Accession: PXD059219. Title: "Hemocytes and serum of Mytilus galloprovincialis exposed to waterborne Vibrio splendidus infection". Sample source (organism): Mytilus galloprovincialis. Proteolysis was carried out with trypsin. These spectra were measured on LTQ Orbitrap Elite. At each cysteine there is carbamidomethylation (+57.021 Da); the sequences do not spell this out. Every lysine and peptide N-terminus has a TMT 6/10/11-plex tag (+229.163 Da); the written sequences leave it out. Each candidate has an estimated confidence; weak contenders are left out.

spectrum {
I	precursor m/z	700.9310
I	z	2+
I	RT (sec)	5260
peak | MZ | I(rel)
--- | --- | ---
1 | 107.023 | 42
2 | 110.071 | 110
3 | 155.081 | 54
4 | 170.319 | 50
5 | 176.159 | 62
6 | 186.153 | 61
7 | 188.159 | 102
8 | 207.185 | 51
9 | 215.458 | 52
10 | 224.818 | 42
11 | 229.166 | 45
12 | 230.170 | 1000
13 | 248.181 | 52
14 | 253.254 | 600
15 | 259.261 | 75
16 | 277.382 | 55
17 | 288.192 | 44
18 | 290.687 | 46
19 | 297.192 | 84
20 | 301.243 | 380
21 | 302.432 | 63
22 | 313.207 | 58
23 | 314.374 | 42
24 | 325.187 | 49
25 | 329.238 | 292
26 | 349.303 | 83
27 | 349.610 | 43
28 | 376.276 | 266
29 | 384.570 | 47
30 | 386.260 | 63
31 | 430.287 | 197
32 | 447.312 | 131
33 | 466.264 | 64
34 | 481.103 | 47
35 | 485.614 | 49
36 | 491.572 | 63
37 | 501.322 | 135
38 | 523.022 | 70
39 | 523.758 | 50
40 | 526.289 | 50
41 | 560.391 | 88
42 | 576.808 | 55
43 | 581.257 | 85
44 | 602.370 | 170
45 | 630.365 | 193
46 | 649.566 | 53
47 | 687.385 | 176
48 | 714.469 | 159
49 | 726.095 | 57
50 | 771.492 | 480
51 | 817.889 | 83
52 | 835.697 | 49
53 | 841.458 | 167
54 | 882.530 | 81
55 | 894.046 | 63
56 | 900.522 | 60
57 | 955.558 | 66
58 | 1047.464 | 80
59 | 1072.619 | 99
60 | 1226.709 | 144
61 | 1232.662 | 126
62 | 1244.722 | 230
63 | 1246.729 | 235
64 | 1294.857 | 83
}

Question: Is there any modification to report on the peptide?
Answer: The answer is no.

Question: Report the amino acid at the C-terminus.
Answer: Lysine (K)

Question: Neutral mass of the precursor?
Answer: 1399.847 Da. Working: subtract the proton mass 1.00728 from the m/z, then multiply by 2.

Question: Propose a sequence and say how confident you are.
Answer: VTAEGPGLAK
Match confidence: secure
Not ruled out: -

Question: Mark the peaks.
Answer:
230.170  intact tag
771.492  y6
301.243  a1
329.238  b1
376.276  y1
430.287  b2
630.365  b4
687.385  b5
602.370  a4
841.458  b7
714.469  y5
501.322  b3
447.312  y2
1072.619  y9
560.391  y3
882.530  y7-H2O
900.522  y7
325.187  internal GPGL